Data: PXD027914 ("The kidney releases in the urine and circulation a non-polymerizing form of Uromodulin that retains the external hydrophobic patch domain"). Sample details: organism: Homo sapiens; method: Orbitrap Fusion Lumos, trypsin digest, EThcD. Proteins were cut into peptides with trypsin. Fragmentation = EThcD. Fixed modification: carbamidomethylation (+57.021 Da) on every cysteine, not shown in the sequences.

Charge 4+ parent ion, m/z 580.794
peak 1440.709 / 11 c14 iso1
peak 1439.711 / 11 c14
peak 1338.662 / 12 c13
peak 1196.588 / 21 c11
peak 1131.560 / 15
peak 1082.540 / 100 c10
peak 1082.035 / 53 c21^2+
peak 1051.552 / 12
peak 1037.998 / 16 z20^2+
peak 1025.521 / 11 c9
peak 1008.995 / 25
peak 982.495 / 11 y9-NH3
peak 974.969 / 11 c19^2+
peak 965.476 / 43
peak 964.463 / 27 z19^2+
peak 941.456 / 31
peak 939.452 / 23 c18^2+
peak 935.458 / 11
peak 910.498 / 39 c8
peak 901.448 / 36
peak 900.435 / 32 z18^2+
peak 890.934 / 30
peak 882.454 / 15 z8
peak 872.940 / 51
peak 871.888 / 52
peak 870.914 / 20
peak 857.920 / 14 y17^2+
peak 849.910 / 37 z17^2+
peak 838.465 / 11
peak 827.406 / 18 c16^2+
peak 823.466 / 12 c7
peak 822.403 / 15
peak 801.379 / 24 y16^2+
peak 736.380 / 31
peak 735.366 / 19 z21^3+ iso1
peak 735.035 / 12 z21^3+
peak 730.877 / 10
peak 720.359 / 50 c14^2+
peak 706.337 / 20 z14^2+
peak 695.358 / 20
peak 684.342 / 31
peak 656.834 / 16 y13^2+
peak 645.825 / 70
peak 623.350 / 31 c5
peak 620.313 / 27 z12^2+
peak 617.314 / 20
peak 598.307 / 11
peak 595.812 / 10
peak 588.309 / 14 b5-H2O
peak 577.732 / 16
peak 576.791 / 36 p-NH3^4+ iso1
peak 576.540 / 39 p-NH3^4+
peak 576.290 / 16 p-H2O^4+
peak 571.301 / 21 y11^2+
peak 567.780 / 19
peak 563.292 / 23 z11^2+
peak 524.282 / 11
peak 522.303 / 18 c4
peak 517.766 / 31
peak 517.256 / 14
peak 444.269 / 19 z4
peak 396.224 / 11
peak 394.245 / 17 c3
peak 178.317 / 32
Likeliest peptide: TKFQTLSSDGNAATDVSHATIR - very high, 99%
Mods: none
Molecular formula: C97H158N30O36
Theoretical neutral mass: 2319.1455 Da
Matched intensity: 56%
Bonds covered: 17 of 21